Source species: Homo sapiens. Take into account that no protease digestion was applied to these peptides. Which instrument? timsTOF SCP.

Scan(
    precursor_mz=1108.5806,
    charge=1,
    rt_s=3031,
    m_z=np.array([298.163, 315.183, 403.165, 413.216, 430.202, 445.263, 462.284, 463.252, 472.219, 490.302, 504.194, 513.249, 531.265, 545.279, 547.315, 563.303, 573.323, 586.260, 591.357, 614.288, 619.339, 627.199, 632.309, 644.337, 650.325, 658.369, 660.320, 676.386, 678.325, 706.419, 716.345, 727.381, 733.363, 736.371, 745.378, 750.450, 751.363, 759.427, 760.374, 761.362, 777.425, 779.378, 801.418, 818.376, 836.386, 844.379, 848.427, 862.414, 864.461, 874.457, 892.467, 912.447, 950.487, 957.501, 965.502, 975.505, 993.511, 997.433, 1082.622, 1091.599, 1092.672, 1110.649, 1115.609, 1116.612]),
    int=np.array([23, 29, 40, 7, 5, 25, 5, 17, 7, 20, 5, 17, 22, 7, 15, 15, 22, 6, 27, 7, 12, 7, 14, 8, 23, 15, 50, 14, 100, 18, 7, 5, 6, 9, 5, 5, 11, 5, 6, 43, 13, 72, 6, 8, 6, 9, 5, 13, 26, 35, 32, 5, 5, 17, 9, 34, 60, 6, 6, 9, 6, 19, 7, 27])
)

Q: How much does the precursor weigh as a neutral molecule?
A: Evaluating 1 × (m/z − 1.00728) gives 1107.573 Da.

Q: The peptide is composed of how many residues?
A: Its length is 9 residues.

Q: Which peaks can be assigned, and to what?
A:
706.419 y6
403.165 b3 +SEW
531.265 b4 +K
678.325 b5 +F
779.378 b6 +T
892.467 b7 +I
993.511 b8 +T
513.249 b4-H2O
660.320 b5-H2O
761.362 b6-H2O
874.457 b7-H2O
975.505 b8-H2O
864.461 a7
315.183 int. WK
463.252 int. FTIT
490.302 int. KFTI
563.303 int. WKFT

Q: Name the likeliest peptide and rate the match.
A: SEWKFTITP
Est. probability: 0.98
Close rivals: n/a

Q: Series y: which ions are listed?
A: y6.

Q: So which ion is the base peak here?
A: You are looking at b5 at m/z 678.325, which corresponds to the first 5 residues (SEWKF), charge 1+.

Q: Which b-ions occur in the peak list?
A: b3, b4, b5, b6, b7 and b8.